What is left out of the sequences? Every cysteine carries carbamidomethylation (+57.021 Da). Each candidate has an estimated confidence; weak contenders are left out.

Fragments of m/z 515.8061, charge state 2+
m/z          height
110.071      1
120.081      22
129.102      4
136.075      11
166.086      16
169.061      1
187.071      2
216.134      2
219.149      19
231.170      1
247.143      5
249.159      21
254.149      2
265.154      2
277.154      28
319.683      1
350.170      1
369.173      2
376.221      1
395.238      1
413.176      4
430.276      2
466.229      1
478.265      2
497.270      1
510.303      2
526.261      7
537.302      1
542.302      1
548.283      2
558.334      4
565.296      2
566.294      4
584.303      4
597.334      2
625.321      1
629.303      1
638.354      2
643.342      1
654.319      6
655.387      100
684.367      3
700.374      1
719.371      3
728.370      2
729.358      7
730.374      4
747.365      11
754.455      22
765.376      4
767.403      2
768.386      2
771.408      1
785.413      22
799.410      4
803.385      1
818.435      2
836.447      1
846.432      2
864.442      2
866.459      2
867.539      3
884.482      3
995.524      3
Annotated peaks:
430.28  y4
558.33  y5
655.39  y6
754.46  y7
867.54  y8
277.15  b2
376.22  b3
638.35  y6-NH3
319.68  y6-NH3²⁺
584.30  b5-NH3
249.16  a2
136.08  immonium Y
Likeliest peptide: YLVPQARAL, secure, 99%
Modified residues: none
Theoretical neutral mass: 1029.5971 Da
Bonds covered: 5 of 8
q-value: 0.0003
Observed mass: 1029.598 Da

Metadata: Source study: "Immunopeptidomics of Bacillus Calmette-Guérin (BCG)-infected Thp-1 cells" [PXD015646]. The sample: organism: Homo sapiens infected with Mycobacterium bovis BCG; strain: THP-1; material: macrophage-like cells (PMA-differentiated); treatment: infection with BCG-GFP; extract: HLA class I-bound peptides (W6/32 immunoprecipitation); fraction: pooled odd HPLC fractions. Protease treatment was omitted before the peptides were measured. Instrument used: Orbitrap Fusion Lumos.